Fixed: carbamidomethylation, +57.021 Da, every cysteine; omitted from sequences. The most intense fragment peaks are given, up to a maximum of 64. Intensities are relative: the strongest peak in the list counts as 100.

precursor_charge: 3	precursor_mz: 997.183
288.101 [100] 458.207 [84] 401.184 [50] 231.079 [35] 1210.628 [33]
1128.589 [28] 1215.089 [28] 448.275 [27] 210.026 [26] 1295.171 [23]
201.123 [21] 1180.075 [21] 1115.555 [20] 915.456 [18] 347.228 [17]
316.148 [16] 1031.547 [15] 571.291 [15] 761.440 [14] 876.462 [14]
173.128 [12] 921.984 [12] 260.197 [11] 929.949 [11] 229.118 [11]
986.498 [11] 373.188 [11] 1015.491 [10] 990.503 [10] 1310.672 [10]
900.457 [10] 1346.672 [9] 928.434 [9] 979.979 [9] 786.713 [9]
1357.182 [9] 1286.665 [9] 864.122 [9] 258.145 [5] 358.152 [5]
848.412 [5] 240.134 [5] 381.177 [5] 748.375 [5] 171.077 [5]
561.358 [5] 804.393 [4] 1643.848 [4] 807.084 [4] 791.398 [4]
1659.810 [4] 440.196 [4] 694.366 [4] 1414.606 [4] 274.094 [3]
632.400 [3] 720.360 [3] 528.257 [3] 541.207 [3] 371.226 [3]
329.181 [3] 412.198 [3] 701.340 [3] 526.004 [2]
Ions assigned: 260.197 -> y2; 347.228 -> y3; 448.275 -> y4; 561.358 -> y5; 632.400 -> y6; 761.440 -> y7; 876.462 -> y8; 1310.672 -> y12; 1643.848 -> y15; 1031.547 -> y18++; 1128.589 -> y20++; 1295.171 -> y23++; 231.079 -> b2; 288.101 -> b3; 401.184 -> b4; 458.207 -> b5; 571.291 -> b6; 928.434 -> b9; 1346.672 -> b12; 1215.089 -> b22++; 1286.665 -> y23-NH3++; 440.196 -> b5-H2O; 373.188 -> a4; 173.128 -> int(SI-CO); 201.123 -> int(SI); 229.118 -> int(LD); 240.134 -> int(VGT-H2O); 258.145 -> int(VGT); 358.152 -> int(YGH)
Sequence: [Formyl]-MAGLGLYGHYVRPHVGTYLDEAITSIK
Match probability: 90%
Monoisotopic mass: 2988.5168 Da
Share of listed intensity explained: 66%
Bond coverage: 16 of 26
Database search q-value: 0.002
Observed mass: 2988.527 Da
Order taken from the database: M1-A2, G8-H9, Y10-R12, P13-V15, G16-L19, I26-K27

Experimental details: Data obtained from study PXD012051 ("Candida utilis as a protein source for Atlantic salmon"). Species of origin: Salmo salar. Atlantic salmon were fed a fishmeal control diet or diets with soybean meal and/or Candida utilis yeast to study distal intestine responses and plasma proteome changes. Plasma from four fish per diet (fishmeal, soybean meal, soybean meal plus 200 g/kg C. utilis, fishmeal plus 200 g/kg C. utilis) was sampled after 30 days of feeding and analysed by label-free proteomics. Sample details: material: blood plasma. The digesting enzyme was trypsin. Run on Q Exactive.